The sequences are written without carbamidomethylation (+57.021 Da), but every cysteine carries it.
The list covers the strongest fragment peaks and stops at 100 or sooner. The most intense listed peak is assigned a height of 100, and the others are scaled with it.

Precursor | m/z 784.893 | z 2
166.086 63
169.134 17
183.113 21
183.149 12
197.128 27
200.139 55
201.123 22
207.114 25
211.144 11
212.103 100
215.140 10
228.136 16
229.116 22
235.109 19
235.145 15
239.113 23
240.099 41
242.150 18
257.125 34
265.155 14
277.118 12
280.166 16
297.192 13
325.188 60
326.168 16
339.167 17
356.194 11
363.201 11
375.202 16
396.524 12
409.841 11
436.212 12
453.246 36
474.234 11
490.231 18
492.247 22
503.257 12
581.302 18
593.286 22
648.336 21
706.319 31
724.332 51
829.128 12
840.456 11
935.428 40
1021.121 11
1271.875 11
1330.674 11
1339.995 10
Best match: YAKETMPNIQQVF
Probability: 99%
PTMs: none
Backbone bonds with an ion: 8 of 12
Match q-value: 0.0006
Protein match: glutamate synthase (ferredoxin) (11415038, Q2HW53)
Order not shown by the fragments: Y1-A2, P7-N8, I9-Q11
Identified fragments:
- y1, 166.086
- internal-PNI, 325.188
- b6, 724.332
- b8, 935.428
- internal-PNIQ, 453.246
- b6-H2O, 706.319
- a2, 207.114
- b5, 593.286
- b4, 492.247
- b2, 235.109
- internal-PNIQQ, 581.302
- internal-KETM, 490.231
- y3-H2O, 375.202
- y2, 265.155
- y4-H2O, 503.257
- b4-H2O, 474.234
- internal-NIQ, 356.194
- b3, 363.201

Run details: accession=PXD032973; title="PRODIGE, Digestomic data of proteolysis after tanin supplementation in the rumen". The specimen is from Medicago x varia. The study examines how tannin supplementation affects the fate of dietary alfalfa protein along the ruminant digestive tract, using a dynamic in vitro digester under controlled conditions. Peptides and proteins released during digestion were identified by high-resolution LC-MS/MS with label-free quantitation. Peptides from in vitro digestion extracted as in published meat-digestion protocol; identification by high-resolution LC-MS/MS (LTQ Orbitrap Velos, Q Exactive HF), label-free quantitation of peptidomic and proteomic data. Data were acquired on peptides that had not been treated with a protease.